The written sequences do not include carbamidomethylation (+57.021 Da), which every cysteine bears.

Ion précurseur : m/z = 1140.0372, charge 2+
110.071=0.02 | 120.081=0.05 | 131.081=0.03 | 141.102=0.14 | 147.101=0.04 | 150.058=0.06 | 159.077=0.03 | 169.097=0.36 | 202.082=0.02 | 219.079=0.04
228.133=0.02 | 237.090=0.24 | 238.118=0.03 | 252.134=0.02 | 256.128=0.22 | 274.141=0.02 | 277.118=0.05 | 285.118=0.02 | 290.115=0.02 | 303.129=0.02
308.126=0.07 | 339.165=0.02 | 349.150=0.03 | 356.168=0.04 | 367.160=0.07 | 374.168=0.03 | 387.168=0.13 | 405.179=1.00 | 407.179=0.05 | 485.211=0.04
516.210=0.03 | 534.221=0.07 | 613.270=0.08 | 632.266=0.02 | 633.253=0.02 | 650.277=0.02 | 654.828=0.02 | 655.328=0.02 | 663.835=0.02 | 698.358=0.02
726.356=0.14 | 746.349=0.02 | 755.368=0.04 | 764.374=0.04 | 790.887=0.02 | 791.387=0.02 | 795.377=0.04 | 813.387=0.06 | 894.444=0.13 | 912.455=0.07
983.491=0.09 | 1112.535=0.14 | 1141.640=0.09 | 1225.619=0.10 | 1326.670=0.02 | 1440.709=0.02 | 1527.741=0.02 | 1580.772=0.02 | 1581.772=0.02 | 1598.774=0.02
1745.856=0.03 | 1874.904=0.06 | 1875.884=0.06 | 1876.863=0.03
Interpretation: AFHEQLSVAEITNSAFEPASM - 99%
PTMs: none; Formula: C100H151N25O34S; Theoretical neutral mass: 2278.0576 Da; Precursor mass error: +1.0 ppm; Bonds covered: 18 of 20
Assignments:
110.071=0.02 "imm. H" | 120.081=0.05 "imm. F" | 131.081=0.03 "internal-SA-CO" | 141.102=0.14 "internal-PA-CO" | 147.101=0.04 "?" | 150.058=0.06 "y1" | 159.077=0.03 "internal-SA" | 169.097=0.36 "internal-PA" | 202.082=0.02 "internal-NS" | 219.079=0.04 "y2-H2O"
228.133=0.02 "?" | 237.090=0.24 "y2" | 238.118=0.03 "internal-PAS-H2O" | 252.134=0.02 "?" | 256.128=0.22 "internal-PAS" | 274.141=0.02 "?" | 277.118=0.05 "internal-FE" | 285.118=0.02 "internal-TNS-H2O" | 290.115=0.02 "y3-H2O" | 303.129=0.02 "internal-TNS"
308.126=0.07 "y3" | 339.165=0.02 "?" | 349.150=0.03 "?" | 356.168=0.04 "b3" | 367.160=0.07 "?" | 374.168=0.03 "internal-FEP" | 387.168=0.13 "y4-H2O" | 405.179=1.00 "y4" | 407.179=0.05 "?" | 485.211=0.04 "b4"
516.210=0.03 "y5-H2O" | 534.221=0.07 "y5" | 613.270=0.08 "b5" | 632.266=0.02 "?" | 633.253=0.02 "?" | 650.277=0.02 "?" | 654.828=0.02 "b12-H2O++" | 655.328=0.02 "b12-NH3++" | 663.835=0.02 "b12++" | 698.358=0.02 "a6"
726.356=0.14 "b6" | 746.349=0.02 "?" | 755.368=0.04 "b14-H2O++" | 764.374=0.04 "b14++" | 790.887=0.02 "b15-H2O++" | 791.387=0.02 "b15-H2O++ iso1" | 795.377=0.04 "b7-H2O" | 813.387=0.06 "b7" | 894.444=0.13 "b8-H2O" | 912.455=0.07 "b8"
983.491=0.09 "b9" | 1112.535=0.14 "b10" | 1141.640=0.09 "?" | 1225.619=0.10 "b11" | 1326.670=0.02 "b12" | 1440.709=0.02 "b13" | 1527.741=0.02 "b14" | 1580.772=0.02 "b15-H2O" | 1581.772=0.02 "b15-H2O iso1" | 1598.774=0.02 "b15"
1745.856=0.03 "b16" | 1874.904=0.06 "b17" | 1875.884=0.06 "?" | 1876.863=0.03 "?"

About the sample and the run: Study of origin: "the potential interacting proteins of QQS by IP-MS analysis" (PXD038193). The material is from Arabidopsis thaliana. Conditions of this sample: material: anthers; time: flower stage 12-15; genotype: QQS overexpression (35S:QQS-GFP); extract: anti-GFP immunoprecipitation. Enzyme: trypsin. The instrument in this experiment was LTQ; ions were fragmented by HCD.